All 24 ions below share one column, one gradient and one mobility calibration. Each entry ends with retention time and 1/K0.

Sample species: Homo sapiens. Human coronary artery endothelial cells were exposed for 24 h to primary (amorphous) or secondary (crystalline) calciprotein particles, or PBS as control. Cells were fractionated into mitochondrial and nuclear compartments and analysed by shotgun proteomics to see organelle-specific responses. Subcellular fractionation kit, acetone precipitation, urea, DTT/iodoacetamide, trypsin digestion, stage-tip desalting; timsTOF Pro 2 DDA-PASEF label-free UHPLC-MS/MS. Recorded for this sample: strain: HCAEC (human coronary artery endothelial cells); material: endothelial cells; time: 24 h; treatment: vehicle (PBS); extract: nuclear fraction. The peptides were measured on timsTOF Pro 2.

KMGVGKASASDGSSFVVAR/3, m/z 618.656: 14.1 min, 1/K0 0.869
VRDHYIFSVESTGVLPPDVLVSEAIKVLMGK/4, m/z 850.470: 53.4 min, 1/K0 1.063
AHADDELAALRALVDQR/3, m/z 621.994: 38.8 min, 1/K0 0.931
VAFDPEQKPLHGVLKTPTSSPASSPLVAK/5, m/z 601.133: 29.7 min, 1/K0 0.961
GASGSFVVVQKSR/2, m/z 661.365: 11.8 min, 1/K0 0.994
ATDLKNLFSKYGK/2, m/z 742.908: 23.8 min, 1/K0 1.031
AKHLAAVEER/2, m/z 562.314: 7.0 min, 1/K0 0.904
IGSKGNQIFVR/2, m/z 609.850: 12.6 min, 1/K0 0.936
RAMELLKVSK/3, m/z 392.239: 12.5 min, 1/K0 0.753
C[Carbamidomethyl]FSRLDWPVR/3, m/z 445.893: 27.3 min, 1/K0 0.766
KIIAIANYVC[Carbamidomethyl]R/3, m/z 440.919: 23.8 min, 1/K0 0.741
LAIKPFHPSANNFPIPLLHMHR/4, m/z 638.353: 39.0 min, 1/K0 0.976
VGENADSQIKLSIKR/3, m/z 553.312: 15.7 min, 1/K0 0.824
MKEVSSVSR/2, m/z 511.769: 7.4 min, 1/K0 0.857
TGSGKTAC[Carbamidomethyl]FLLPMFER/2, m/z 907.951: 40.5 min, 1/K0 1.110
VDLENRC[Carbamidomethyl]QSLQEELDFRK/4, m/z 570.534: 27.4 min, 1/K0 0.811
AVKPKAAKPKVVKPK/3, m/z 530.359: 6.8 min, 1/K0 0.915
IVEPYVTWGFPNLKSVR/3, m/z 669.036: 43.6 min, 1/K0 0.863
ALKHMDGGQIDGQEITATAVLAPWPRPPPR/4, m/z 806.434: 36.7 min, 1/K0 1.036
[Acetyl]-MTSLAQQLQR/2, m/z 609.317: 37.9 min, 1/K0 0.966
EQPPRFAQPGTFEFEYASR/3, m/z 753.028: 33.6 min, 1/K0 0.897
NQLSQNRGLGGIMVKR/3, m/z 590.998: 15.7 min, 1/K0 0.897
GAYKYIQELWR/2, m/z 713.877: 32.4 min, 1/K0 1.028
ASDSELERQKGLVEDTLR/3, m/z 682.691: 21.4 min, 1/K0 0.913